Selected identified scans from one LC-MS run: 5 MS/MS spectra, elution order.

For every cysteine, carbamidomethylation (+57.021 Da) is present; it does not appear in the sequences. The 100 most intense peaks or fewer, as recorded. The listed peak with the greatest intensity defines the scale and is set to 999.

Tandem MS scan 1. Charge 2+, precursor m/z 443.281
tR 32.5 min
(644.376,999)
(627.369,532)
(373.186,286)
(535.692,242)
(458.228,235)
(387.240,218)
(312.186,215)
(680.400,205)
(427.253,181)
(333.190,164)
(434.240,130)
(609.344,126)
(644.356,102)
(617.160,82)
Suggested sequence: LKPITWK (prob. 95%)
Identified fragments: [(333.190, "y2"), (434.240, "y3"), (644.376, "y5")]

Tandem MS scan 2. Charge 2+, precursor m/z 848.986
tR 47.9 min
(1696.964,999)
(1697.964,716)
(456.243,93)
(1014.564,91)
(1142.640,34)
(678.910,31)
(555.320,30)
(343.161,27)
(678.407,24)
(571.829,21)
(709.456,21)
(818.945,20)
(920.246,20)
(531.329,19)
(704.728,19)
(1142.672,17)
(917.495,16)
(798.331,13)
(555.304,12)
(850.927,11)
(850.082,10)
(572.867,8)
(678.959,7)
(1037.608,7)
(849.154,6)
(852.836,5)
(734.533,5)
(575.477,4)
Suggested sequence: NVELVKPSGLELKDR (prob. 90%)
Identified fragments: [(343.161, "b3"), (456.243, "b4"), (531.329, "y4"), (555.320, "b5"), (571.829, "y10^2"), (917.495, "y8"), (1014.564, "y9"), (1037.608, "b10"), (1142.640, "y10"), (1696.964, "precursor"), (1697.964, "precursor+i")]

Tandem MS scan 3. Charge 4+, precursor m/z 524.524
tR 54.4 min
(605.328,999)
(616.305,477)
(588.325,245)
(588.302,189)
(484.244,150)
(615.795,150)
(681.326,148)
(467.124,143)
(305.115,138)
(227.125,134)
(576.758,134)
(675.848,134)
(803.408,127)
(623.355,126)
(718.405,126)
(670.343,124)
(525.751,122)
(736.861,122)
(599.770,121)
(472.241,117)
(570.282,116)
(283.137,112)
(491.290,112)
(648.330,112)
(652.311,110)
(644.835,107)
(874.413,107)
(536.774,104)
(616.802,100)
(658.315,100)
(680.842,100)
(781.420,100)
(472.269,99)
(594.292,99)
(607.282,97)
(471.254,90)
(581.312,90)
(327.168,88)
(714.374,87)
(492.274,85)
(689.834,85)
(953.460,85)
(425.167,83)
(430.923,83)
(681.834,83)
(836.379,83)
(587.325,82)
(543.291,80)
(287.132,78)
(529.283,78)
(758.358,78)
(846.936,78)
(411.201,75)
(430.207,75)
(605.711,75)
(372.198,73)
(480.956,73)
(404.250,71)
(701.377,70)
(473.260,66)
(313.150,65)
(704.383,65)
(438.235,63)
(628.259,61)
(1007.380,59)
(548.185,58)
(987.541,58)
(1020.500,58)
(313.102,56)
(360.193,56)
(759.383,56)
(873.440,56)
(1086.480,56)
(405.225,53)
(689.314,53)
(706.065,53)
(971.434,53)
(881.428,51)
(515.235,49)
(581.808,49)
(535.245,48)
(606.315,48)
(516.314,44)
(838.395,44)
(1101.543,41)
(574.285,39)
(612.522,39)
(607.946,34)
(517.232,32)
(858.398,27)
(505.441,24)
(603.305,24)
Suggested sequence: NKDIADTKETNFLNSLSGK (prob. 90%)
Identified fragments: [(227.125, "b4-18^2"), (404.250, "y4"), (471.254, "b4"), (473.260, "y5-18"), (491.290, "y5"), (587.325, "y6-18"), (588.302, "y6-17"), (605.328, "y6"), (607.282, "b11-17^2"), (615.795, "b11^2"), (701.377, "y7-17"), (718.405, "y7"), (736.861, "b13-18^2"), (758.358, "b7")]

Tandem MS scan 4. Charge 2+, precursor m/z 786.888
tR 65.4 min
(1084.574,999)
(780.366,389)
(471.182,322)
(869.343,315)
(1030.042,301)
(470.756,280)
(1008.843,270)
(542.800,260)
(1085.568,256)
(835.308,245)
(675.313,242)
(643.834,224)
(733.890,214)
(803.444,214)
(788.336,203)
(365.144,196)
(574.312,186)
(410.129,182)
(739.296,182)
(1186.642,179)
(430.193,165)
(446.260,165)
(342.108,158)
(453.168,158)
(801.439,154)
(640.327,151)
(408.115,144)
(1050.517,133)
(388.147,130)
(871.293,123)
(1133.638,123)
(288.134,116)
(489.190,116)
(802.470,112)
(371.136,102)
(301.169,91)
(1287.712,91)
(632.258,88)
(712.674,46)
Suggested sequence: NGDTTPWNIQADLK (prob. 90%)
Identified fragments: [(388.147, "b4"), (446.260, "y4"), (471.182, "b5-18"), (489.190, "b5"), (542.800, "y9^2"), (574.312, "y5"), (643.834, "y11^2"), (801.439, "y7"), (869.343, "b8-17"), (1084.574, "y9"), (1085.568, "y9+i")]

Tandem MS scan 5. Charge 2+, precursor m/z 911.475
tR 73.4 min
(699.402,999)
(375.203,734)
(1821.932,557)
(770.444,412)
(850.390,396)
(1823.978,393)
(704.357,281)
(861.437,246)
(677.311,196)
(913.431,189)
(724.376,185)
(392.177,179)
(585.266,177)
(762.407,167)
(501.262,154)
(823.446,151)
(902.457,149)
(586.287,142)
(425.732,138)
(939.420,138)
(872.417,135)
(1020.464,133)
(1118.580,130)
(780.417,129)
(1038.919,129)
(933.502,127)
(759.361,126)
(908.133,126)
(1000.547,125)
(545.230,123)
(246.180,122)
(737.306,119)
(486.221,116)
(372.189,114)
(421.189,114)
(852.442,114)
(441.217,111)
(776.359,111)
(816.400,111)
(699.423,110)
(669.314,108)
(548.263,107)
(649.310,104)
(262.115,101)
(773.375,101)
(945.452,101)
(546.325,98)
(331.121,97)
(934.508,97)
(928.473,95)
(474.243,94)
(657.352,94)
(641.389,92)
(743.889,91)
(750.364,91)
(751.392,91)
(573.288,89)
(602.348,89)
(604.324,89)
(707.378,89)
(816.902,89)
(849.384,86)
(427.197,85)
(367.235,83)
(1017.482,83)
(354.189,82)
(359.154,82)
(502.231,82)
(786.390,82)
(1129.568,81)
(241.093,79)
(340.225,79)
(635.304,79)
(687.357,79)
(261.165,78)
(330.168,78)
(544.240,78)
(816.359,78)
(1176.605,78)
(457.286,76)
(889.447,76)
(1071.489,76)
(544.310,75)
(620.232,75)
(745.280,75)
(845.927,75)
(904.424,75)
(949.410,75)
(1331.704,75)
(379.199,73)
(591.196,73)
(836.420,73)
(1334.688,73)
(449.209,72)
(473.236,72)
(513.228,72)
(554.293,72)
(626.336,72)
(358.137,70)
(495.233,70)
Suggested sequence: IFNLDTNAYAPGALDVK (prob. 99%)
Identified fragments: [(246.180, "y2"), (261.165, "b2"), (330.168, "int LDT"), (375.203, "b3"), (586.287, "b5-17"), (602.348, "y6"), (699.402, "y7"), (704.357, "b6"), (724.376, "y14^2"), (770.444, "y8"), (845.927, "y16-18^2"), (872.417, "b8-17"), (889.447, "b8"), (902.457, "precursor-18^2"), (933.502, "y9"), (934.508, "y9+i"), (1118.580, "y11"), (1821.932, "precursor")]

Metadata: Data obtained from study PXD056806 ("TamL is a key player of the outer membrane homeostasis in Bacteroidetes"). The specimen is from Flavobacterium johnsoniae. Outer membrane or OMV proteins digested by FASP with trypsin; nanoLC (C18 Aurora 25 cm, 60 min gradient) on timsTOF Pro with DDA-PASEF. Conditions of this sample: medium: CYE medium. Peptides were generated by digestion with trypsin. The mass spectrometer was timsTOF Pro.